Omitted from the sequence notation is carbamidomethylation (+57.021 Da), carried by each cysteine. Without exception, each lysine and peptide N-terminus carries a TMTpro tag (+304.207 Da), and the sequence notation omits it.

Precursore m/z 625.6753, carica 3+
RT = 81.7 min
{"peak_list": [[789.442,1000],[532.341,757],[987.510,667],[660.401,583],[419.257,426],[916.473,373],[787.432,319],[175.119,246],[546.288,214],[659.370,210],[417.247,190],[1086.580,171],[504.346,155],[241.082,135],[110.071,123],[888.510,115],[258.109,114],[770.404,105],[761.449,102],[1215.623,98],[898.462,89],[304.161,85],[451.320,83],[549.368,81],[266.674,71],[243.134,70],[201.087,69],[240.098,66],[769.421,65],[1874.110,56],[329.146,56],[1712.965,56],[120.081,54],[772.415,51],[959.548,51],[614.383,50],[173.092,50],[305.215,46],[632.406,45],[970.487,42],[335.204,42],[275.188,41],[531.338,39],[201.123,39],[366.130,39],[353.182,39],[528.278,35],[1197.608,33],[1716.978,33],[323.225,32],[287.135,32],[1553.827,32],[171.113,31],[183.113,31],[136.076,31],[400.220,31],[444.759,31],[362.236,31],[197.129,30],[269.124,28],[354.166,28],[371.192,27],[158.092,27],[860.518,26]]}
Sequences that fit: {"GGLQEVAEQLELER": "99%"}
Modifications: only the fixed ones; Elemental formula: C74[13C]7H136N20[15N]2O28; Calculated mass: 1874.0070 Da; Mass error: -1.6 ppm; Bond coverage: 13 of 13; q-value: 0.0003; Measured neutral mass: 1874.004 Da
Peak annotations: 175.119 is y1+; 304.161 is y2+; 417.247 is y3+; 546.288 is y4+; 659.370 is y5+; 787.432 is y6+; 916.473 is y7+; 987.510 is y8+; 1086.580 is y9+; 1215.623 is y10+; 362.236 is b1+; 419.257 is b2+; 532.341 is b3+; 660.401 is b4+; 789.442 is b5+; 888.510 is b6+; 959.548 is b7+; 158.092 is y1-NH3+; 287.135 is y2-NH3+; 400.220 is y3-NH3+; 528.278 is y4-H2O+; 769.421 is y6-H2O+; 770.404 is y6-NH3+; 898.462 is y7-H2O+; 970.487 is y8-NH3+; 1197.608 is y10-H2O+; 772.415 is b5-NH3+; 504.346 is a3+; 632.406 is a4+; 761.449 is a5+; 860.518 is a6+; 171.113 is internal GL; 173.092 is internal AE-CO; 201.087 is internal AE; 240.098 is internal QE-H2O; 243.134 is internal LE; 258.109 is internal QE; 329.146 is internal AEQ; 353.182 is internal LQE-H2O; 371.192 is internal LQE; 305.215 is tag ion

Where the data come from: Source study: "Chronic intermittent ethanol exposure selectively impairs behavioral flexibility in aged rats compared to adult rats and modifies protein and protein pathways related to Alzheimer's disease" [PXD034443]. This one is from Rattus norvegicus. The protein sample was treated with trypsin for digestion. Instrument = Q Exactive HF.